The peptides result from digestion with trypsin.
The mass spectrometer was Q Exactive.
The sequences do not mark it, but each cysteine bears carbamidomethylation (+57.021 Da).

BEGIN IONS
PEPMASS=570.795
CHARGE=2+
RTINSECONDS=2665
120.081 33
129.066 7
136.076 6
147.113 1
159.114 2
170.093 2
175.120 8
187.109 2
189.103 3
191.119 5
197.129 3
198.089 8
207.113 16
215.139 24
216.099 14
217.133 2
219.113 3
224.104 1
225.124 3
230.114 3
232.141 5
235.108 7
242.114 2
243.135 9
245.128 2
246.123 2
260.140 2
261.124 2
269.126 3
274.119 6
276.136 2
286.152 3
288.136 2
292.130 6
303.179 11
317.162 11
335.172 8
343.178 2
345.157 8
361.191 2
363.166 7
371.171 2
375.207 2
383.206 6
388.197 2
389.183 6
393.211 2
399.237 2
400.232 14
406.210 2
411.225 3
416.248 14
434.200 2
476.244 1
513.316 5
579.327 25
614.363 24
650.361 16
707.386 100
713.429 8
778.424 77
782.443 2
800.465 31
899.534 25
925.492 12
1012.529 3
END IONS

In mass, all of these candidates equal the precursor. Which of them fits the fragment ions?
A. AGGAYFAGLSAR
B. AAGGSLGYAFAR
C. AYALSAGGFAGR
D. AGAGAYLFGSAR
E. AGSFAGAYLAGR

Answer: E (AGSFAGAYLAGR). Counting the matched b and y ions gives 3 for A, 1 for B, 4 for C, 4 for D and 13 for E.

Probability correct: 99%
Peaks accounted for:
y1	175.120
y2	232.141
y3	303.179
y5	579.327
y6	650.361
y7	707.386
y8	778.424
y9	925.492
y10	1012.529
b2	129.066
b3	216.099
b4	363.166
b5	434.200
y3-NH3	286.152
y4-NH3	399.237
b3-H2O	198.089
b4-H2O	345.157
a4	335.172
a5	406.210
int. FA-CO	191.119
int. SF-CO	207.113
int. FA	219.113
int. SF	235.108
int. GSF-H2O	274.119
int. FAG	276.136
int. GSF	292.130
immonium F	120.081
immonium Y	136.076